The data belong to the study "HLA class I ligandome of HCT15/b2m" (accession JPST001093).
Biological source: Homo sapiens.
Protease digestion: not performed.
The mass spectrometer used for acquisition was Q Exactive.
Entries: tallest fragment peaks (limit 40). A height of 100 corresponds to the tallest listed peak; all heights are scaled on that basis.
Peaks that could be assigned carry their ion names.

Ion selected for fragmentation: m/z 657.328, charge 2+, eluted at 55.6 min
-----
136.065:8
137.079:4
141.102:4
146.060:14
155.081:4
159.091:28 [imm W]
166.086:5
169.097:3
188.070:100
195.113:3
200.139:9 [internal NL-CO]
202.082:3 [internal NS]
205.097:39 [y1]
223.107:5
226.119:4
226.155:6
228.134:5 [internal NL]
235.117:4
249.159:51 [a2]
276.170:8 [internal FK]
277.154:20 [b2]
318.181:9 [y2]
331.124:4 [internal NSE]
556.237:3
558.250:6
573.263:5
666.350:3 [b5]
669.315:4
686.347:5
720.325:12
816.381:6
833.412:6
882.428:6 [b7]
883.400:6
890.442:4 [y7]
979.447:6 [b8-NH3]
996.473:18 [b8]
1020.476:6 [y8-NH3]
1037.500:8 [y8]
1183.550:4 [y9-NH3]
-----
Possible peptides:
* IYFKNSENLW 99%
Modifications: none | Chemical formula: C63H88N14O17 | Calculated monoisotopic mass: 1312.6452 Da | Backbone bonds with an ion: 6 of 9 | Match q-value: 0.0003 | Source protein: Centromere protein I (CENPI, Q92674) | Protein's organism: Homo sapiens | Observed mass: 1312.641 Da | Order not fixed by the main ion series: I1-Y2, K4-N5, S6-E7